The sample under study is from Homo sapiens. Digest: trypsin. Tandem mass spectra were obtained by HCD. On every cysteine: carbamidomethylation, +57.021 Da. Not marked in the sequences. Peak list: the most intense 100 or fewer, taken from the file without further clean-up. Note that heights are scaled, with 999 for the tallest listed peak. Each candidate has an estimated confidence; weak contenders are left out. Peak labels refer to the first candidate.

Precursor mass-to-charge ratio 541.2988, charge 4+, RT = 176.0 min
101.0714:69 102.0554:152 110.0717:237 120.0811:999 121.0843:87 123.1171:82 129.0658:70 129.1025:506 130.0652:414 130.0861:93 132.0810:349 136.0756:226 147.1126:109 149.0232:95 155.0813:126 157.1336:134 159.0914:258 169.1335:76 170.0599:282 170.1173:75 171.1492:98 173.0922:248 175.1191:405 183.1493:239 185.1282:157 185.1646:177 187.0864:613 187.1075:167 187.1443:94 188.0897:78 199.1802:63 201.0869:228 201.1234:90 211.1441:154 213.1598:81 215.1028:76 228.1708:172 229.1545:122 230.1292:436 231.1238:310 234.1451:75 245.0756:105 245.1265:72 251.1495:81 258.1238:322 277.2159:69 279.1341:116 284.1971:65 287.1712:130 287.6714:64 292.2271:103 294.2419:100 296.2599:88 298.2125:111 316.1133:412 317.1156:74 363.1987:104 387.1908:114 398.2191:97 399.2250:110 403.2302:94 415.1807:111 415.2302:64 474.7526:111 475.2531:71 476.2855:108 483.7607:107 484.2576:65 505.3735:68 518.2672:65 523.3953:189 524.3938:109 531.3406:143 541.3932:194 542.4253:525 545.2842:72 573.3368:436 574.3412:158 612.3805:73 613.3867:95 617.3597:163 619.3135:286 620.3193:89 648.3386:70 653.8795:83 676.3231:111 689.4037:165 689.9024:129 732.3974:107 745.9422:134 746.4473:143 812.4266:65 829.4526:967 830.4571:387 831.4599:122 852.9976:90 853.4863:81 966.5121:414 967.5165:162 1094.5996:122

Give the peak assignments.
y8 (829.4526), a2 (230.1292), y9 (966.5121), int. AED (316.1133), y1 (175.1191), y8 M+1 (830.4571), b2 (258.1238), y6 (619.3135), W immonium (159.0914), H immonium (110.0717), y13 2+ (689.4037), y9 M+1 (967.5165), E immonium (102.0554), y14 2+ M+1 (746.4473), y14 2+ (745.9422), y13 2+ M+1 (689.9024), y8 M+2 (831.4599), y10 (1094.5996), int. AEDV (415.1807), int. LAL (298.2125), y9-H2O 2+ (474.7526), int. DVLA (399.2250), y7 (732.3974), y9 2+ (483.7607), y16 2+ (852.9976), y6 M+1 (620.3193), y12 2+ (653.8795), int. AED M+1 (317.1156), y2-NH3 (245.1265), y9-H2O 2+ M+1 (475.2531), int. VLA (284.1971), y9 2+ M+1 (484.2576), y8-NH3 (812.4266), y5 (518.2672), y8 2+ (415.2302)

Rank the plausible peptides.
AWAEDVLALVKHPLTANASR
Probability correct: 0.99

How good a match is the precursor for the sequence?
A theoretical m/z of 541.2984 puts the error at +0.8 ppm.

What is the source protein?
1-phosphatidylinositol 4,5-bisphosphate phosphodiesterase beta-2 (PLCB2, Q00722), residues 125 to 144.

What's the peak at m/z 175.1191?
It is y1 at m/z 175.1191: the last residue (R), charge 1+.

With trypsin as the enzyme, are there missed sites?
Yes, 1: after K11.